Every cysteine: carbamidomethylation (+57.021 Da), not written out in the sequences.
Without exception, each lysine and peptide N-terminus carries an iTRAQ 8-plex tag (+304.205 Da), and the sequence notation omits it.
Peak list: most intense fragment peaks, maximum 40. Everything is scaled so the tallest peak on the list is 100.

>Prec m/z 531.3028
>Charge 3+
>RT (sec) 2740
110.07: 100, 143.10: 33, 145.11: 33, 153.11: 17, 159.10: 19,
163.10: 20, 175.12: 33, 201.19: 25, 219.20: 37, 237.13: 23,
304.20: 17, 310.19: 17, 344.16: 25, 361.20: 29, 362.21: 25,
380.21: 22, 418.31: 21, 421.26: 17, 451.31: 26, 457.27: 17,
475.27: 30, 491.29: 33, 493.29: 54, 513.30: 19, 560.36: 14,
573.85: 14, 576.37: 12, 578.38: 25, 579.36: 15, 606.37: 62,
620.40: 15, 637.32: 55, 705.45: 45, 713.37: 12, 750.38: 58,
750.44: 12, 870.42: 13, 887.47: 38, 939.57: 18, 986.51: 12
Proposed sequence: TSIVHLFEWR - very strong
Molecular formula: C68[13C]7H114N19[15N]O18
Precursor error: +2.5 ppm
Protein: Alpha-amylase (AMY2B, A0ABI7Y2T0)
Protein's organism: Felis catus
Peak labels: 175.12 -> y1 +R, 361.20 -> y2 +W, 637.32 -> y4 +FE, 750.38 -> y5 +L, 986.51 -> y7 +VH, 493.29 -> b2 +TS, 606.37 -> b3 +I, 705.45 -> b4 +V, 870.42 -> y6-NH3, 475.27 -> b2-H2O, 578.38 -> a3, 237.13 -> internal-VH, 110.07 -> H immonium

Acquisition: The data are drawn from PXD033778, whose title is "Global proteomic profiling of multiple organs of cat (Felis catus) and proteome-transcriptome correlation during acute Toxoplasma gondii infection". Species sampled: Felis catus. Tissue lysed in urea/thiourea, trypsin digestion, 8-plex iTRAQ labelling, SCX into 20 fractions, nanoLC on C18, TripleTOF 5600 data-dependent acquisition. Conditions of this sample: time: 7 days post-infection. Digested with trypsin. Measured on TripleTOF 5600.